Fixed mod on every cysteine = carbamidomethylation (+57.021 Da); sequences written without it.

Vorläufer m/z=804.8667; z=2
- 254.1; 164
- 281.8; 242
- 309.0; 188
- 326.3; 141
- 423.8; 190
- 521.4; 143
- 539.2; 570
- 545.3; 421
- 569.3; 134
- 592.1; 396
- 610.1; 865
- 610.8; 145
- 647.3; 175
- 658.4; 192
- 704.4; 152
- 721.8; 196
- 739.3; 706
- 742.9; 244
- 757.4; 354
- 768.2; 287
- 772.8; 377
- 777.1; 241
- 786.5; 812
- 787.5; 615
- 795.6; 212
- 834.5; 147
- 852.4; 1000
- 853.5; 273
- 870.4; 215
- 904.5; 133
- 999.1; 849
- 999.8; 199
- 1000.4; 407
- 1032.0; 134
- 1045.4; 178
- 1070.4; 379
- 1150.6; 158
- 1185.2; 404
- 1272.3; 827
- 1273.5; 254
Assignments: 739.3 y6, 852.4 y7, 999.1 y8, 1070.4 y9, 1185.2 y10, 1272.3 y11, 539.2 b4, 610.1 b5, 757.4 b6, 870.4 b7, 834.5 y7-H2O, 592.1 b5-H2O, 309.0 a2, 795.6 parent-H2O(2+), 853.5 y7 13C
Rank 1: [Delta:H(2)C(2)]-M[Oxidation]YSDAFLNDSYLK
Est. probability: 85%
Also possible: none
Mods: an acetaldehyde adduct on the N-terminus and oxidation on M1
Share of listed intensity explained: 54%
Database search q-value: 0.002
Neutral mass: 1607.719 Da
Stretches of unproven order: M1-Y2, N8-K13

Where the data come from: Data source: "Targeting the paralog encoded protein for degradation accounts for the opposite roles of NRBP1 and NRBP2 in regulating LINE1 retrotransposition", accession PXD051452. Species sampled: Homo sapiens. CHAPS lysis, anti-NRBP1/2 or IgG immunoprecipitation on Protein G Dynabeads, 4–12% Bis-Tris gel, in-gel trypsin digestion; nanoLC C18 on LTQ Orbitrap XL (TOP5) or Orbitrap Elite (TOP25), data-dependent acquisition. Sample conditions: strain: MCF-7; material: cells; extract: immunoprecipitate, in-gel trypsin digest. The peptides come from proteins digested with trypsin. The fragment scans are low resolution (about ±0.5 m/z).